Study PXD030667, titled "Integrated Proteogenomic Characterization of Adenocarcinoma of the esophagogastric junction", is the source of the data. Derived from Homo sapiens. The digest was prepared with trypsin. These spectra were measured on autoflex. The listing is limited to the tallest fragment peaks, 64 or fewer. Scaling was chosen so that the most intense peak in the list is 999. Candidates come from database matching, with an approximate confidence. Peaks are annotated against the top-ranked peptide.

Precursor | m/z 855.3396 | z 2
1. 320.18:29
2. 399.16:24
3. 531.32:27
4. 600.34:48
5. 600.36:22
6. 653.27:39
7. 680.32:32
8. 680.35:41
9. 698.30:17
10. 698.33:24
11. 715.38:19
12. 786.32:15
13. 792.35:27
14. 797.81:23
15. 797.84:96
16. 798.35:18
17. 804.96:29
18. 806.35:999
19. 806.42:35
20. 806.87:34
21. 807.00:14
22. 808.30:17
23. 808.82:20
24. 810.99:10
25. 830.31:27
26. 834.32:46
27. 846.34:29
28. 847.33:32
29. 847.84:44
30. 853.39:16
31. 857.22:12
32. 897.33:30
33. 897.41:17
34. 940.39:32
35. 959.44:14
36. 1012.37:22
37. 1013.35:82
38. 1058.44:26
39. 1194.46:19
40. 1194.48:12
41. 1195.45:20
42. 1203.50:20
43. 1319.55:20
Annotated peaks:
531.32,y4
698.33,y5
653.27,b5
897.33,b7
1012.37,b8
600.34,y5-H3PO4
680.32,y5-H2O
715.38,y6-H3PO4
959.44,y8-H3PO4
1203.50,y10-H3PO4
1194.46,b10-H3PO4
806.35,precursor-H3PO4(2+)
846.34,precursor-H2O(2+)
Putative IDs:
* RHDEDEDDS(+79.97)LKDR (confidence 99%)
PTMs: phosphorylation on S9; Molecular formula: C63H101N22O32P; Monoisotopic mass: 1708.6690 Da; Mass error: -2.5 ppm; Bond coverage: 4 of 12; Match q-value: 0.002; Protein match: Protein furry homolog-like (FRYL, O94915); Protein positions: 1329-1341; Taxon: Homo sapiens; Observed mass: 1708.665 Da; Order not fixed by the main ion series: R1-D5, E6-D7, L10-R13